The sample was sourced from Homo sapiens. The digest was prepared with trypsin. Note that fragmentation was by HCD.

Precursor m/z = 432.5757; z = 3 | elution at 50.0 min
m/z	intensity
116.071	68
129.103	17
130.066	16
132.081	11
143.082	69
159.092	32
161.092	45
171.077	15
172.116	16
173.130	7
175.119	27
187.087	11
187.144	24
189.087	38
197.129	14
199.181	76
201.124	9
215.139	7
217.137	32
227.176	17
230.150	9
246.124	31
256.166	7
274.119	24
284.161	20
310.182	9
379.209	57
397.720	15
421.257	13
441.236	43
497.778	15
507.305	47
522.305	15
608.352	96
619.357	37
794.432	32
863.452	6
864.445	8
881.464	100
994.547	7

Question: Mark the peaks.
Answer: y1 175.119; y3 379.209; y4 507.305; y5 608.352; y6 794.432; y6++ 397.720; y7 881.464; y7++ 441.236; y8 994.547; y8++ 497.778; b2 189.087; y7-H2O 863.452; y7-NH3 864.445; b2-H2O 171.077; b3-H2O 284.161; a2 161.092; int. IS-CO 173.130; int. TL-CO 187.144; int. TL-H2O 197.129; int. LI-CO 199.181; int. IS 201.124; int. TL 215.139; int. LI 227.176; int. TK 230.150; int. SW-CO 246.124; int. SW 274.119; immonium W 159.092

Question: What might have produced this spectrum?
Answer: STLISWTKGFR
Match probability: 0.99

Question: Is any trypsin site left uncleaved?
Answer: Uncut after K8; total 1.

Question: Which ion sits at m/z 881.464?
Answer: m/z 881.464 is y7: the last 7 residues (SWTKGFR), charge 1+.